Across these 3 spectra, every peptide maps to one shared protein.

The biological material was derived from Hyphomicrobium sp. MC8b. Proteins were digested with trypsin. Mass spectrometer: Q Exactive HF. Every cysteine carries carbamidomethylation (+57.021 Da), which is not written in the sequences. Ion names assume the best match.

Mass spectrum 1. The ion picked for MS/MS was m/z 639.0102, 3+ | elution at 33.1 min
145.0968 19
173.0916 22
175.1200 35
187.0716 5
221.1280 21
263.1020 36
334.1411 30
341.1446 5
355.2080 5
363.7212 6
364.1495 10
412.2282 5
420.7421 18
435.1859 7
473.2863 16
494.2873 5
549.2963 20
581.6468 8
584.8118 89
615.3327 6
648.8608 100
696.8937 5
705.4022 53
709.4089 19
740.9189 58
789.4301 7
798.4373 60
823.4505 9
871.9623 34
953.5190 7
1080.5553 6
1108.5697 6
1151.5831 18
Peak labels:
- y1, 175.1200
- y5, 473.2863
- y7(2+), 363.7212
- y8(2+), 420.7421
- y10(2+), 549.2963
- y11(2+), 584.8118
- y12(2+), 648.8608
- y13(2+), 705.4022
- y14(2+), 740.9189
- y15(2+), 798.4373
- y16(2+), 871.9623
- y16(3+), 581.6468
- y17(3+), 615.3327
- b2, 173.0916
- b4, 435.1859
- y7-NH3, 709.4089
- y7-NH3(2+), 355.2080
- y8-NH3, 823.4505
- y8-NH3(2+), 412.2282
- y10-NH3, 1080.5553
- y11-NH3, 1151.5831
- y13-NH3(2+), 696.8937
- y15-H2O(2+), 789.4301
- a2, 145.0968
- int DA, 187.0716
- int FD, 263.1020
- int FDA, 334.1411
- int ENP, 341.1446
- int TFD, 364.1495
Possible identities:
* ATFDALKAQENPRGVAAR, 99%

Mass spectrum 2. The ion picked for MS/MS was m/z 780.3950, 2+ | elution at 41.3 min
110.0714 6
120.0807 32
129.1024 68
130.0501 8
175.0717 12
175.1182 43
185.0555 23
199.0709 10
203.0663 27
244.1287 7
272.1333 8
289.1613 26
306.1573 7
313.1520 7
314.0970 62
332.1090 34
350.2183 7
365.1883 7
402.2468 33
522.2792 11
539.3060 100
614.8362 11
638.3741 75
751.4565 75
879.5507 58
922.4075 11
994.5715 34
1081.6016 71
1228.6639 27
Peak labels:
- y1, 175.1182
- y2, 289.1613
- y3, 402.2468
- y4, 539.3060
- y5, 638.3741
- y6, 751.4565
- y7, 879.5507
- y8, 994.5715
- y9, 1081.6016
- y10, 1228.6639
- y10(2+), 614.8362
- b2, 203.0663
- b3, 332.1090
- b8, 922.4075
- y2-NH3, 272.1333
- y4-NH3, 522.2792
- b2-H2O, 185.0555
- b3-H2O, 314.0970
- a2, 175.0717
- int DK, 244.1287
- int LVH, 350.2183
- immonium H, 110.0714
- immonium F, 120.0807
Possible identities:
* DSEFSDKLVHINR, 99%

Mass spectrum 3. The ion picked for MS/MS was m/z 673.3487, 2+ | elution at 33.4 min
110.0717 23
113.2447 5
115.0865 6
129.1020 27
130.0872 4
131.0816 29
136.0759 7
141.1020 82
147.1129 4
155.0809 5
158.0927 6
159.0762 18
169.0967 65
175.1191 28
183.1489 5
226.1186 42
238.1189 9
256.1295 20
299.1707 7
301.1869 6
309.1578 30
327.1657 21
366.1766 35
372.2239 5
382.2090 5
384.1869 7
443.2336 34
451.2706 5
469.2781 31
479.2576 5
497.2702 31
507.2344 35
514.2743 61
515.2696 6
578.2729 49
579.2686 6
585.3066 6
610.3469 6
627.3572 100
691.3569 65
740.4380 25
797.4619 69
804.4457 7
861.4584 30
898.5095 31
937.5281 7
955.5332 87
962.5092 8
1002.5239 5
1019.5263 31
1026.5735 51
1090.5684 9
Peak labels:
- y1, 175.1191
- y5, 507.2344
- y6, 578.2729
- y7, 691.3569
- y8, 804.4457
- y9, 861.4584
- y10, 962.5092
- y11, 1019.5263
- y12, 1090.5684
- b2, 159.0762
- b3, 256.1295
- b4, 327.1657
- b5, 384.1869
- y1-NH3, 158.0927
- y5-CH4SO, 443.2336
- y6-CH4SO, 514.2743
- y7-CH4SO, 627.3572
- y8-CH4SO, 740.4380
- y9-CH4SO, 797.4619
- y10-CH4SO, 898.5095
- y11-CH4SO, 955.5332
- y12-CH4SO, 1026.5735
- y13-H2O(2+), 585.3066
- b3-H2O, 238.1189
- b4-H2O, 309.1578
- b5-H2O, 366.1766
- a2, 131.0816
- a4, 299.1707
- int PAG, 226.1186
- int PAGTGI, 497.2702
Possible identities:
* SAPAGTGIIAGGAM(ox)R, 99%

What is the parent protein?
Small ribosomal subunit protein uS5 (rpsE, A0A1I7NCP8, Hyphomicrobium facile).

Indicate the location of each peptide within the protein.
DSEFSDKLVHINR (17-29), SAPAGTGIIAGGAMR (108-122), ATFDALKAQENPRGVAAR (149-166).

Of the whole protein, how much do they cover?
46 of 191 amino acid residues (24%).